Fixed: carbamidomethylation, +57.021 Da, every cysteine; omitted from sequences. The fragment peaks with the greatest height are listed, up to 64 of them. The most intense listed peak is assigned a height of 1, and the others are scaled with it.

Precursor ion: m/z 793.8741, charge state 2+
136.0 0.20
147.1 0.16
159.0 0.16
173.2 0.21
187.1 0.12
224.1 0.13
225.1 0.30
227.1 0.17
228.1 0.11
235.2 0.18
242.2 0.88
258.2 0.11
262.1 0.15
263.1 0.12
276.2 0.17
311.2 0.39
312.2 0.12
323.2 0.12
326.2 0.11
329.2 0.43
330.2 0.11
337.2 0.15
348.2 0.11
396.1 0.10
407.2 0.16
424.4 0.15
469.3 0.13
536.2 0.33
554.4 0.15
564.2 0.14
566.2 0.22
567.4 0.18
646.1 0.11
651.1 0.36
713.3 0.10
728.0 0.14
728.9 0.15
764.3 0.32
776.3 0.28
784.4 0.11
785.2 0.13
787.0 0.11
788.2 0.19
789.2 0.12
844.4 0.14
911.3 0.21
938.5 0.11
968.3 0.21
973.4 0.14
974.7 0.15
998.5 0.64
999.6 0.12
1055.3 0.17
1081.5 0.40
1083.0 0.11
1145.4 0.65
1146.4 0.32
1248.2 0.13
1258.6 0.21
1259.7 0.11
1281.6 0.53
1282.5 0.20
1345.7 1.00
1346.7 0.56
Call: LQSIM(+15.99)SFLDEMEK
Confidence in the match: confident
Modified residues: oxidation on M5 | Calculated monoisotopic mass: 1585.7368 Da | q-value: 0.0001 | Protein: Centrosomal protein of 131 kDa (CEP131, Q9UPN4) | Taxon: Homo sapiens | Order not fixed by the main ion series: L1-Q2
Fragment ions: 1345.7 [y11] | 242.2 [b2] | 1145.4 [y9] | 998.5 [y8] | 1346.7 [y11 isotope] | 329.2 [b3] | 311.2 [b3-H2O] | 651.1 [y5] | 536.2 [y4] | 1146.4 [y9 isotope] | 764.3 [y6] | 225.1 [b2-NH3] | 911.3 [y7] | 1258.6 [y10] | 276.2 [y2] | 407.2 [y3] | 147.1 [y1] | 424.4 [b4-H2O] | 224.1 [b2-H2O] | 785.2 [parent-H2O(2+)] | 999.6 [y8 isotope] | 258.2 [y2-H2O] | 1259.7 [y10 isotope]

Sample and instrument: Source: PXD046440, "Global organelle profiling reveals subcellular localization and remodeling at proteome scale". Organisms in this study: Homo sapiens and Human coronavirus OC43. Sample details: strain: HEK293; material: cells. Peptides were produced with trypsin as the protease. Precursors were fragmented using HCD; instrument: Orbitrap Fusion Lumos. Fragment masses are of low resolution, good to about 0.5 m/z.